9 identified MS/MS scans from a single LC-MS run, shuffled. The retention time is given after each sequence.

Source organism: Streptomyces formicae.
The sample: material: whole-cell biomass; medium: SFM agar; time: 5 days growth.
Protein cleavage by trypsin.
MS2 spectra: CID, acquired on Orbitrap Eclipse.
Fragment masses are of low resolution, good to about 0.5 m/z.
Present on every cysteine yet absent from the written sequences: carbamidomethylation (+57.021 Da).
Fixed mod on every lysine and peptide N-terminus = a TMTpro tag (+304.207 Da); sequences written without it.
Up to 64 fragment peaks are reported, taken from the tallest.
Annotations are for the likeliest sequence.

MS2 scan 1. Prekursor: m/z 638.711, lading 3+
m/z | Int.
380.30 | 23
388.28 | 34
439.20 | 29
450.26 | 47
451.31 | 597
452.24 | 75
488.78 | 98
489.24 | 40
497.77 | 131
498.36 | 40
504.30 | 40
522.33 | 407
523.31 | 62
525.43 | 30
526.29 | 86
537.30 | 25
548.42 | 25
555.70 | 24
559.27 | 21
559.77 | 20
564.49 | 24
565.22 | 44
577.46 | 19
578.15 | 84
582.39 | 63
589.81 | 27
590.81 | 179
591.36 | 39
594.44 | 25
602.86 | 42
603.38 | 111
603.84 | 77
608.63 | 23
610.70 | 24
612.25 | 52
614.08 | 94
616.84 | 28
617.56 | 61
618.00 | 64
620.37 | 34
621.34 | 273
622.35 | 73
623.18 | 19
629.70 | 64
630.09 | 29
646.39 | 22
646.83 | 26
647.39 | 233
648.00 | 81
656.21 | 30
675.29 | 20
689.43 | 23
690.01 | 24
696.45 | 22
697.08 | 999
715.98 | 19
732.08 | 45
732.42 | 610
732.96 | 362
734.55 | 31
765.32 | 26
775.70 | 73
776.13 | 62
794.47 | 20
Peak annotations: 697.08 (b11++), 732.42 (b12++), 451.31 (y1), 522.33 (y2), 621.34 (y3), 647.39 (b10++ or b4-H2O), 590.81 (b9++), 497.77 (b7++), 603.38 (y3-H2O), 488.78 (b7-H2O++), 526.29 (b8++), 452.24 (y1 isotope), 622.35 (y3 isotope), 523.31 (y2 isotope), 594.44 (b3), 794.47 (b5)
Hits:
  AAFAETVGEIVAK: near certain, 99%
Elution time: 90.7 minutes

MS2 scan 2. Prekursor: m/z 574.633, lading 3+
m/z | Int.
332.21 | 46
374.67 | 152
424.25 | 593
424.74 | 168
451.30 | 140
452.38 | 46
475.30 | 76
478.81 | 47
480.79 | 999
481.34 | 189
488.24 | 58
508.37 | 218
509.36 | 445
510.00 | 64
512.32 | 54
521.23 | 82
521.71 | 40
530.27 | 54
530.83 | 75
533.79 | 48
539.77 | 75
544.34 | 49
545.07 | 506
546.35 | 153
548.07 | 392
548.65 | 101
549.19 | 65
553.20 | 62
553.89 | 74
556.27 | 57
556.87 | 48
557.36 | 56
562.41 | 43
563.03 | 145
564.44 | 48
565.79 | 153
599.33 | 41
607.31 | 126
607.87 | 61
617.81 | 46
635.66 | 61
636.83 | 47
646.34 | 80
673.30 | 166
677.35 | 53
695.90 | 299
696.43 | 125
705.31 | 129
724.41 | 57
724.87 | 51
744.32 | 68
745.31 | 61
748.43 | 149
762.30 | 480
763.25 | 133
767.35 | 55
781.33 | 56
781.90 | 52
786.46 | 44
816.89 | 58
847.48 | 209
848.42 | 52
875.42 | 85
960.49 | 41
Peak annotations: 480.79 (b7++), 424.25 (b6++), 545.07 (y7), 762.30 (y9), 509.36 (b8++), 695.90 (b12++), 847.48 (b6), 374.67 (b5++), 748.43 (b5), 763.25 (y9 isotope), 705.31 (y8), 875.42 (y10), 646.34 (b11++), 816.89 (b15++), 488.24 (y6), 724.41 (b13++), 677.35 (b4), 848.42 (b6 isotope), 617.81 (b10++), 332.21 (y4), 960.49 (b7)
Hits:
  GDTVAVIGCGGVGNAA: near certain, 99%
Elution time: 67.0 minutes

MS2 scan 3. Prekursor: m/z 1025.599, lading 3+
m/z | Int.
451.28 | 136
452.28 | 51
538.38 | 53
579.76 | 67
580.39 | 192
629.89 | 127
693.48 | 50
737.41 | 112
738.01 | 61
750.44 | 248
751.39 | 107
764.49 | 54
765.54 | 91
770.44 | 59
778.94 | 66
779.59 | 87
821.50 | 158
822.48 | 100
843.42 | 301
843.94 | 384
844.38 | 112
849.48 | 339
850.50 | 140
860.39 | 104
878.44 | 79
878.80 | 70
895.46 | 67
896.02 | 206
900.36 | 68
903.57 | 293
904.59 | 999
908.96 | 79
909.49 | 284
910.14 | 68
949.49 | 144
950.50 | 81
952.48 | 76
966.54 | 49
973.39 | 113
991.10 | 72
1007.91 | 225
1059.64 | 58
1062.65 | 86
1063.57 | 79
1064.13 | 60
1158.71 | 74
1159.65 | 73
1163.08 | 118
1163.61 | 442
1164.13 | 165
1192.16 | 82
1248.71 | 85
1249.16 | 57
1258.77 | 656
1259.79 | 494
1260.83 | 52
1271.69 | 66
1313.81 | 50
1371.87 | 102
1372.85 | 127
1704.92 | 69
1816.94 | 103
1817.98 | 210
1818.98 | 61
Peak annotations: 1258.77 (y9), 1259.79 (y9 isotope), 1163.61 (b20++), 843.94 (b14-H2O++), 849.48 (b6), 909.49 (b15++), 750.44 (y4), 580.39 (y2), 821.50 (y5), 949.49 (y6), 850.50 (b6 isotope), 451.28 (y1), 629.89 (y9++), 737.41 (b12++), 751.39 (y4 isotope), 1816.94 (b15), 1371.87 (y10), 822.48 (y5 isotope), 1062.65 (y7), 1248.71 (b22++), 1192.16 (b21++), 950.50 (y6 isotope), 1158.71 (b9), 778.94 (b13-H2O++), 1271.69 (b10), 1059.64 (b8), 452.28 (y1 isotope), 693.48 (y3)
Hits:
  ATASTLPIVLDSTELPVLQAGLEK: near certain, 99%
Elution time: 104.3 minutes

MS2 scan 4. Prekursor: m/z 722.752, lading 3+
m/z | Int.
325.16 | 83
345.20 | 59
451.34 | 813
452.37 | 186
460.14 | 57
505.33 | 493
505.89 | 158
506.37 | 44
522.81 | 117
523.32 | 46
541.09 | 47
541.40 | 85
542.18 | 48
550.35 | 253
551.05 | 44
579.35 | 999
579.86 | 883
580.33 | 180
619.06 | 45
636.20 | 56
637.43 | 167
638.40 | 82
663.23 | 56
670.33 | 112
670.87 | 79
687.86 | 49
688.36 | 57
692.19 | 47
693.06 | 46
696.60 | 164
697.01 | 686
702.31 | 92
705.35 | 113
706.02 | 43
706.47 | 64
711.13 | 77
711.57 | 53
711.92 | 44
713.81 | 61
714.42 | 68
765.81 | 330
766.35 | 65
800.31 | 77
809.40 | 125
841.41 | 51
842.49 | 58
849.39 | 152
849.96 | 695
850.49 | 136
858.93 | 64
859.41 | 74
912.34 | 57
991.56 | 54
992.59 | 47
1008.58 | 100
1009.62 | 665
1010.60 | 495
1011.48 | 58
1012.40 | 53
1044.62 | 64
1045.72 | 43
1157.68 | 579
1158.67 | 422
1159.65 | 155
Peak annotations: 579.35 (b8++), 451.34 (y1), 1009.62 (y7), 1157.68 (b8), 1010.60 (y7 isotope), 505.33 (y7++), 1158.67 (b8 isotope), 765.81 (b12++), 550.35 (y2), 452.37 (y1 isotope), 637.43 (y3), 849.39 (b14-H2O++), 809.40 (b13++), 522.81 (b7++), 702.31 (b4-H2O), 638.40 (y3 isotope), 1044.62 (b7), 991.56 (y7-H2O), 1045.72 (b7 isotope)
Hits:
  QTGEPINIPAGFSVK: near certain, 99%
Elution time: 80.8 minutes

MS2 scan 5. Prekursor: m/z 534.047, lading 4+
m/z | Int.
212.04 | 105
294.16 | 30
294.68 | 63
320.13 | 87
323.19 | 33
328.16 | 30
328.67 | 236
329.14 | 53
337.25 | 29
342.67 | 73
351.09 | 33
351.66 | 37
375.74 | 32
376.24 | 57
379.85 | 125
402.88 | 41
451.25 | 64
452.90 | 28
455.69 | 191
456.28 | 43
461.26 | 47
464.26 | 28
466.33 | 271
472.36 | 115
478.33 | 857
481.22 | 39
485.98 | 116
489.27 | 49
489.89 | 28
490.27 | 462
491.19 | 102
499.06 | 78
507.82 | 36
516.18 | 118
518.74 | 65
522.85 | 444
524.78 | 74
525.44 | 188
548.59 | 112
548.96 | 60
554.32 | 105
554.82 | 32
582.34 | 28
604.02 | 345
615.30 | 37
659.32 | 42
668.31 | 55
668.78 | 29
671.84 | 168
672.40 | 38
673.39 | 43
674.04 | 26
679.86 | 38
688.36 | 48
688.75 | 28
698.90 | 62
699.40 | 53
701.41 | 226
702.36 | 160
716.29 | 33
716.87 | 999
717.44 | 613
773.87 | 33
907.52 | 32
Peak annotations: 716.87 (y10++), 478.33 (y10+++), 490.27 (b2), 604.02 (y8++), 701.41 (b4), 379.85 (y4++), 485.98 (y6++), 472.36 (b2-H2O or y10-H2O+++), 554.32 (y7++), 491.19 (b2 isotope), 451.25 (y1), 376.24 (b1), 688.36 (b10++), 582.34 (b8++)
Hits:
  ANPNPEVHPDVAHK: near certain, 99%
Elution time: 44.9 minutes

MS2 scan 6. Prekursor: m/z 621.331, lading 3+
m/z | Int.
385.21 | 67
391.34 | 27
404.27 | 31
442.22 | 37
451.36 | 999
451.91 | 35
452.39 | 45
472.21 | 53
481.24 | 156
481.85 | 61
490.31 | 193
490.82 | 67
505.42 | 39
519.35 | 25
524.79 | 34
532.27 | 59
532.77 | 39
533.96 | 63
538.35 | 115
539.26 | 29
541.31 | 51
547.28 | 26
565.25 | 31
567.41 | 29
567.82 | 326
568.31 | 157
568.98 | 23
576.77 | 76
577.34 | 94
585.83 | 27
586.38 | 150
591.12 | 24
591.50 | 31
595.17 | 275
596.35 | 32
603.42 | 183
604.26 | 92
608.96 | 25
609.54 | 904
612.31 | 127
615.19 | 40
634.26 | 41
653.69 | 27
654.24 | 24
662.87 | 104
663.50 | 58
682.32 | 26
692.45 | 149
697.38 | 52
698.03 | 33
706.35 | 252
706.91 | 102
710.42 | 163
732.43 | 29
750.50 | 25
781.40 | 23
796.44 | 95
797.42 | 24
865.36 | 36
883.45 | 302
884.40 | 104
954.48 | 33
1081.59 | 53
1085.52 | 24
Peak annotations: 451.36 (y1), 567.82 (b8-H2O++), 883.45 (b5), 706.35 (b11++), 490.31 (y7++), 710.42 (y4), 481.24 (y7-H2O++), 692.45 (y4-H2O), 538.35 (y2), 884.40 (b5 isotope), 662.87 (b10++), 796.44 (b4), 576.77 (b8++), 533.96 (y8++), 1081.59 (b7), 541.31 (b7++), 404.27 (b1), 539.26 (y2 isotope), 682.32 (b3), 519.35 (b2), 797.42 (b4 isotope), 781.40 (y5)
Hits:
  VDYNSPTADGSK: near certain, 99%
Elution time: 51.8 minutes

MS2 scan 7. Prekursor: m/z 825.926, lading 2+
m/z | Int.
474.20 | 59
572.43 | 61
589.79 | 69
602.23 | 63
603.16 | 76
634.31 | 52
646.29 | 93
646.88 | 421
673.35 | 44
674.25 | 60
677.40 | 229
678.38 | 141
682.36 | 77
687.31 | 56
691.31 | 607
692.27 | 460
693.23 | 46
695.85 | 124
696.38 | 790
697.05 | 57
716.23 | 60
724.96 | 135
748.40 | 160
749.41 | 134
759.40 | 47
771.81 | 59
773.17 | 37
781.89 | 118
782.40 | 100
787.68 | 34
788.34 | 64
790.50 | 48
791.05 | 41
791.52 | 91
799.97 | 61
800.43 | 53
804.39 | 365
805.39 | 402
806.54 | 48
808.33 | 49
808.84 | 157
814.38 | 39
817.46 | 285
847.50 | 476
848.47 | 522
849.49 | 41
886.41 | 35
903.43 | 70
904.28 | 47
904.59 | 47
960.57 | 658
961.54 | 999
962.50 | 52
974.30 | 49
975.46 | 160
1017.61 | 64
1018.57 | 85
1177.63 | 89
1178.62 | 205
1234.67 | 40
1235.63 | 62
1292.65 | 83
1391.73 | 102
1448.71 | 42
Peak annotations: 960.57 (b7), 691.31 (y8), 847.50 (b6), 804.39 (y9), 677.40 (b4), 748.40 (b5), 1177.63 (b9), 903.43 (y10), 1017.61 (b8), 674.25 (y8-NH3), 474.20 (y6), 634.31 (y7), 904.28 (y10 isotope), 673.35 (y8-H2O), 1234.67 (b10), 886.41 (y10-NH3)
Hits:
  GDTVAVIGCGGVGNA: near certain, 99%
Elution time: 66.5 minutes

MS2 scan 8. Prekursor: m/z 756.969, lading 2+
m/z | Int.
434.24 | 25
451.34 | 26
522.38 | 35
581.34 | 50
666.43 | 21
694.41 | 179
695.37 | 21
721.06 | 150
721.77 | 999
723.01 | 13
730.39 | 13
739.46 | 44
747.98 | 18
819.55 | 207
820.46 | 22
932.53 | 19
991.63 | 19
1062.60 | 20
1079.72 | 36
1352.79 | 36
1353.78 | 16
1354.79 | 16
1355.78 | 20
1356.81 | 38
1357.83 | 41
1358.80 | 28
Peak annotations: 819.55 (y5), 694.41 (b3), 581.34 (b2), 1079.72 (y7), 522.38 (y2), 451.34 (y1), 434.24 (b1), 820.46 (y5 isotope), 695.37 (b3 isotope), 666.43 (a3), 1062.60 (b7), 991.63 (b6)
Hits:
  EFIPTVAK: near certain, 99%
Elution time: 74.8 minutes

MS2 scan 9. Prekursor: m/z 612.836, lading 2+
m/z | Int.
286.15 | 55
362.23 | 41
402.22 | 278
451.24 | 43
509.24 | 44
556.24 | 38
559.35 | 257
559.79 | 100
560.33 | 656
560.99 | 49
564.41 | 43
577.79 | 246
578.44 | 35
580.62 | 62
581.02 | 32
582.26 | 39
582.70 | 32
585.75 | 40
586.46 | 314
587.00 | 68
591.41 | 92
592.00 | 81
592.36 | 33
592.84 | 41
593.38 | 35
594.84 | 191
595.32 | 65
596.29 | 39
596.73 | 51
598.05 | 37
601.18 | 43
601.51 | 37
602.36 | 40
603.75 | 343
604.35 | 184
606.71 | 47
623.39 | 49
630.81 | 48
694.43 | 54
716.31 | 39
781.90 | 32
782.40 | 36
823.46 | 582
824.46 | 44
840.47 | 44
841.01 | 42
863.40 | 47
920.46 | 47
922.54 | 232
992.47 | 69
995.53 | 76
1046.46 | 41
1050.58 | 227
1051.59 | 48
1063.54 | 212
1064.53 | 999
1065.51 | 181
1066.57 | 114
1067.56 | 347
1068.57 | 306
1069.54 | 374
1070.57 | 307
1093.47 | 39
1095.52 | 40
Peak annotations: 823.46 (b5), 603.75 (precursor-H2O++), 402.22 (y3), 922.54 (b6), 1050.58 (b7), 595.32 (a3), 286.15 (y2-NH3), 694.43 (b4), 623.39 (b3), 1051.59 (b7 isotope), 863.40 (y7), 509.24 (b2), 824.46 (b5 isotope), 362.23 (b1), 716.31 (y6)
Hits:
  GFNAEVQR: near certain, 99%
Elution time: 47.9 minutes